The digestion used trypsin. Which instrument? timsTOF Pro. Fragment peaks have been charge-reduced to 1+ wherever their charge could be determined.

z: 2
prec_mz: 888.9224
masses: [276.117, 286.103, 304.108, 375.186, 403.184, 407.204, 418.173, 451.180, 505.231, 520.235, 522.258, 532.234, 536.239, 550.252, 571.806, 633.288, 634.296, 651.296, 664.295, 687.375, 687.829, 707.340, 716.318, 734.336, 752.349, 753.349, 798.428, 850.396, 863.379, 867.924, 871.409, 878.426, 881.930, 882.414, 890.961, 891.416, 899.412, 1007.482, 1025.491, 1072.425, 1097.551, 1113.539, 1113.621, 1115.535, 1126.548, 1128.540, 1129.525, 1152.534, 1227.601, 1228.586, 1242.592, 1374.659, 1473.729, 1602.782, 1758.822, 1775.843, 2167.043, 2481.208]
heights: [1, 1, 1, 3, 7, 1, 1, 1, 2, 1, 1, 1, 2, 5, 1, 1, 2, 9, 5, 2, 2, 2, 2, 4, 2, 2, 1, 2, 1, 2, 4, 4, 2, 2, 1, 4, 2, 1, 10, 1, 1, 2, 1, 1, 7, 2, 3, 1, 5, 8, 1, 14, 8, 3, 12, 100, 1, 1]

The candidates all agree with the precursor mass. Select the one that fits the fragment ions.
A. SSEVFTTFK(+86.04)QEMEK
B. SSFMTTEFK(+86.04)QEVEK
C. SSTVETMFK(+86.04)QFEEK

SSEVFTTFK(+86.04)QEMEK, choice A. How many b and y ions match? 17 for A, 1 for B and 3 for C.

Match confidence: 0.90
Assigned peaks: 536.239 = y4+, 664.295 = y5+, 878.426 = y6+, 1025.491 = y7+, 1126.548 = y8+, 1227.601 = y9+, 1374.659 = y10+, 687.829 = y10++, 1473.729 = y11+, 1602.782 = y12+, 304.108 = b3+, 403.184 = b4+, 550.252 = b5+, 651.296 = b6+, 752.349 = b7+, 899.412 = b8+, 1113.539 = b9+, 1007.482 = y7-H2O+, 286.103 = b3-H2O+, 532.234 = b5-H2O+, 633.288 = b6-H2O+, 734.336 = b7-H2O+, 276.117 = a3+, 375.186 = a4+, 522.258 = a5+